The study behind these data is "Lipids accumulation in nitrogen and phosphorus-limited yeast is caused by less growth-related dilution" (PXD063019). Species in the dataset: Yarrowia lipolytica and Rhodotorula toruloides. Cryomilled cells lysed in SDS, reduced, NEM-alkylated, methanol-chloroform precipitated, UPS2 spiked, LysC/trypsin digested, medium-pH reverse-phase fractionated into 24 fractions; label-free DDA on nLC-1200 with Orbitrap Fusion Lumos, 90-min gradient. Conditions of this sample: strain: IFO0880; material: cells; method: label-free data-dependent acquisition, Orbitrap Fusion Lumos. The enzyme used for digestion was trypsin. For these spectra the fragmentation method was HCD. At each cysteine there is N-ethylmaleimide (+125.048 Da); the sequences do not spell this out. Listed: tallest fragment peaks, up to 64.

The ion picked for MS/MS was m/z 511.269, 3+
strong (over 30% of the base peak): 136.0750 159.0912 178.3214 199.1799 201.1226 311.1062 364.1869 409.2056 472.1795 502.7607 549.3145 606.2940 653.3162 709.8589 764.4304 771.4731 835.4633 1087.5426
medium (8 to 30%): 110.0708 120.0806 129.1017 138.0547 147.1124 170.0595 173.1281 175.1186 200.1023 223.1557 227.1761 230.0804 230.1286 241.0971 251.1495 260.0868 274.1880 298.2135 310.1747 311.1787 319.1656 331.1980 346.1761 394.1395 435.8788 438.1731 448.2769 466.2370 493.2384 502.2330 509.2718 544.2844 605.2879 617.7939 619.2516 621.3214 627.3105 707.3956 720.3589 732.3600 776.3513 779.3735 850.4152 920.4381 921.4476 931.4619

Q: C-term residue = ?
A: Lysine [K].

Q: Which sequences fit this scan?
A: LLAM(+15.99)GVAQDHSVFK
Match confidence: 99%

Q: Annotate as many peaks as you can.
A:
147.1124,y1
732.3600,y6
931.4619,y8
466.2370,y8^2
1087.5426,y10
544.2844,y10^2
617.7939,y11^2
653.3162,y12^2
435.8788,y12^3
709.8589,y13^2
227.1761,b2
298.2135,b3
129.1017,y1-18
621.3214,y12-64^2
199.1799,a2
110.0708,immonium H
120.0806,immonium F